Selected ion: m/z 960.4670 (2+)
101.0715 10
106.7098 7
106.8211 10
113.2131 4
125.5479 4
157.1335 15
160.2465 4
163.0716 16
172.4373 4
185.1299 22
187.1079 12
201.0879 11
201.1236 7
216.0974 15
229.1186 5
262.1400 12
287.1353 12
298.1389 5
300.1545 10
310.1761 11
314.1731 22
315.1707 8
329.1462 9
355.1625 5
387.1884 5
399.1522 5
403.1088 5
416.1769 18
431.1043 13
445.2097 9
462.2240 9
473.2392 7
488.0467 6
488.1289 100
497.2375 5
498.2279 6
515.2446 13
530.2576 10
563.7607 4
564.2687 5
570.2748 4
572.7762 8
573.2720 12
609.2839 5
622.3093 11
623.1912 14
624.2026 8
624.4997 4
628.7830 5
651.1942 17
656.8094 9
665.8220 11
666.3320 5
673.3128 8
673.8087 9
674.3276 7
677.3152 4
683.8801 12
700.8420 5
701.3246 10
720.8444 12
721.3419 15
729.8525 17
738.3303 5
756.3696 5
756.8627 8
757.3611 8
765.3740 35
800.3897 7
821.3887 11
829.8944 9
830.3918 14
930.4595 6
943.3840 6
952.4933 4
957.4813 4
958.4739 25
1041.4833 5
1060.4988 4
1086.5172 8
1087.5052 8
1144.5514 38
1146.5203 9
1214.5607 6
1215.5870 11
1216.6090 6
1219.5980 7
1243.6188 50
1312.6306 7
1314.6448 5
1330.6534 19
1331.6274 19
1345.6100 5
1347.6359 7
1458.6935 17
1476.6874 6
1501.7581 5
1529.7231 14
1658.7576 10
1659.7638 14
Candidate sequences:
* ALEMQQTR(+14.02)GE(+14.02)ASQAEVSG [weak]
Precursor neutral mass: 1918.919 Da
Fragment assignments: imm Q at 101.07, a2 at 157.13, y2 at 163.07, b2 at 185.13, y3 at 262.14, int ASQ at 287.14, int AEV at 300.15, b3 at 314.17, int QAE at 329.15, int AEVS at 387.19, int SQAE at 416.18, b4 at 445.21, y5 at 462.22, b5 at 573.27, b11 2+ at 622.31, b12-H2O 2+ at 656.81, b12 2+ at 665.82, y13 2+ at 674.33, y7 at 677.32, b6 at 701.32, b13-H2O 2+ at 720.84, b13-NH3 2+ at 721.34, b13 2+ at 729.85, b14-H2O 2+ at 756.37, b14-NH3 2+ at 756.86, b14-NH3 2+ M+1 at 757.36, b14 2+ at 765.37, b15-NH3 2+ at 821.39, b15 2+ at 829.89, b15 2+ M+1 at 830.39, y12 at 1219.60, b11 at 1243.62, b12-H2O at 1312.63, b12 at 1330.65, y13 at 1347.64, b13 at 1458.69, b14 at 1529.72, b15 at 1658.76, b15 M+1 at 1659.76

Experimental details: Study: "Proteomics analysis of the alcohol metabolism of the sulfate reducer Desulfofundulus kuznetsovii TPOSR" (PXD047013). Organism: Desulfofundulus sp. TPOSR. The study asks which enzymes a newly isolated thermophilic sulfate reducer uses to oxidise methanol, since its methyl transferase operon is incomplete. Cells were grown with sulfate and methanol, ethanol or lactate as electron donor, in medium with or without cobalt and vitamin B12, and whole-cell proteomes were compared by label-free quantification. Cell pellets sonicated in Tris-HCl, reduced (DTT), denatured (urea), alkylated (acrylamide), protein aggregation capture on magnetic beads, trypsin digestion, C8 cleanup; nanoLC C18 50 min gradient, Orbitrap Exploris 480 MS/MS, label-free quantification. Conditions of this sample: strain: TPOSR (DSM 110707); genome: GCF_011393055.1; material: cells; treatment: lactate (20 mM) as electron donor; time: mid-exponential phase. Digestion protease: trypsin. Spectra were recorded on Orbitrap Exploris 480 using HCD fragmentation.